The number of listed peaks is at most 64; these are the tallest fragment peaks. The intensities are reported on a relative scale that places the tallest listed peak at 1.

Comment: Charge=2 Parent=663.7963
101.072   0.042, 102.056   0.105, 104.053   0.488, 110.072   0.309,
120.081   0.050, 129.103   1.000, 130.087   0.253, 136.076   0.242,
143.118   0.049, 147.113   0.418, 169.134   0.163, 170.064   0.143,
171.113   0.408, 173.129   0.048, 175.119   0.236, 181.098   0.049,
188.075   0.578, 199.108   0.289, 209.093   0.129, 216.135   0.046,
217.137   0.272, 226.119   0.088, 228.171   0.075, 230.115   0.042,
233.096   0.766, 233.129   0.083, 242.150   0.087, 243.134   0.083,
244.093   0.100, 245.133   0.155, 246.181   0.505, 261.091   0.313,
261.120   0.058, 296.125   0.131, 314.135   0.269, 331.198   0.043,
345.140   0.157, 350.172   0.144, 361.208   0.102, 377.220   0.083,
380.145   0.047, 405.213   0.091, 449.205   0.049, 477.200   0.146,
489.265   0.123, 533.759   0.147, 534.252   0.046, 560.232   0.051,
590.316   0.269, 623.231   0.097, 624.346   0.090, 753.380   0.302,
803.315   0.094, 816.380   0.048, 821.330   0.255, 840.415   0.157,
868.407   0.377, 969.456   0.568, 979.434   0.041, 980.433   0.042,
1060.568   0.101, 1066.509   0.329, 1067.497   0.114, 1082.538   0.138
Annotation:
  147.113 y1
  246.181 y2
  361.208 y3
  489.265 y4
  590.316 y5
  753.380 y6
  868.407 y7
  969.456 y8
  1066.509 y9
  533.759 y9(2+)
  261.091 b2
  129.103 y1-18
  130.087 y1-17
  228.171 y2-18
  233.096 a2
  171.113 int PT-28
  181.098 int PT-18
  199.108 int PT
  230.115 int TQ
  244.093 int QD
  296.125 int PTD-18
  314.135 int PTD
  345.140 int TQD
  380.145 int TDY
  477.200 int PTDY
  101.072 immonium Q
  102.056 immonium E
  104.053 immonium M
  136.076 immonium Y
Candidate sequences:
1. MEPTDYTQDVK | very strong
Precursor mass error: -2.2 ppm
Explained intensity: 65%
Cleavages seen: 9 of 10
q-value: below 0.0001
Source protein: Mannose-6-phosphate isomerase (103E1.170, Q870Y1)
Species: Neurospora crassa
Measured neutral mass: 1325.578 Da
Order taken from the database: M1-E2

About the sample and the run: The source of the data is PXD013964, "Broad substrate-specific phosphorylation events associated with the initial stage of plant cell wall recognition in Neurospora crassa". Sample: Neurospora crassa. Sample conditions: strain: FGSC 2489; genotype: wild type; medium: Vogel's salts, pre-grown on 2% sucrose; treatment: D-galacturonic acid + L-rhamnose; dose: 1 mM each; time: 2 minute. Cleavage enzyme: trypsin. The spectra were recorded on Q Exactive.